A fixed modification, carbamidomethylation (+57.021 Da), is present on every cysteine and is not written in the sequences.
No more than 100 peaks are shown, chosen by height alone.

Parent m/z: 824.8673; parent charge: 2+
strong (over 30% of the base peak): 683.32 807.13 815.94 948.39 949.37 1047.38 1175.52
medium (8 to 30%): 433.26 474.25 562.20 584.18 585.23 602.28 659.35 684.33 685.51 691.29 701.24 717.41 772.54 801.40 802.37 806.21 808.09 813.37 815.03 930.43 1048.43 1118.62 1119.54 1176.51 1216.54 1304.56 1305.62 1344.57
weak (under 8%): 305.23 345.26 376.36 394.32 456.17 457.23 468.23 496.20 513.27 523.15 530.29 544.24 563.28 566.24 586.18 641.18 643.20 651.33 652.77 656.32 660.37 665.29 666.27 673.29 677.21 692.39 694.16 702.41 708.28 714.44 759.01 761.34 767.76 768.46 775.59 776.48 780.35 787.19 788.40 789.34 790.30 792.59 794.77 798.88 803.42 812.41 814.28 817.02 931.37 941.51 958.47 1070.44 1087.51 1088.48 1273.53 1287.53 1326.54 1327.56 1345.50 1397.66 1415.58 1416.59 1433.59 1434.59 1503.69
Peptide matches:
- NTEEGAVEQEEGAASK (confidence 99%)
Theoretical neutral mass: 1647.7224 Da | Matched intensity: 67% | Cleavages seen: 11 of 15 | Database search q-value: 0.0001 | Measured neutral mass: 1647.720 Da | Residues the ladder does not order: N1-T2, E8-Q9, A14-K16
Annotation: y3 305.23, y5 433.26, b4-H2O 456.17, b4 474.25, b5-H2O 513.27, y6-H2O 544.24, y6 562.20, y6+i 563.28, b6-H2O 584.18, b6 602.28, y13^2 652.77, b7-H2O 683.32, y7 691.29, y7+i 692.39, b7 701.24, b7+i 702.41, y14^2 717.41, y8-H2O 801.40, y8-NH3 or a8 802.37, b8-NH3 813.37, b8-NH3+i 814.28, precursor-H2O^2 815.94, y9-H2O or a9 930.43, y9 948.39, y9+i 949.37, b9 958.47, y10 1047.38, y10+i 1048.43, b10-NH3 1070.44, b10 1087.51, b10+i 1088.48, y11 1118.62, y11+i 1119.54, y12 1175.52, y12+i 1176.51, b11 1216.54, b12 1273.53, y13-NH3 1287.53, y13 1304.56, y13+i 1305.62, b13-H2O 1326.54, b13 1344.57, b13+i 1345.50, y14 1433.59, y14+i 1434.59

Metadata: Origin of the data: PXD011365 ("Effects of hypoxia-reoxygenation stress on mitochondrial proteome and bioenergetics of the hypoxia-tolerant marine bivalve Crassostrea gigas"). Taxonomy: Magallana gigas. Conditions of this sample: material: gill mitochondria; extract: phosphoprotein-enriched mitochondrial proteins. Cleaved with trypsin. The data were collected using CID fragmentation. Expect fragment mass errors of up to 0.5 m/z.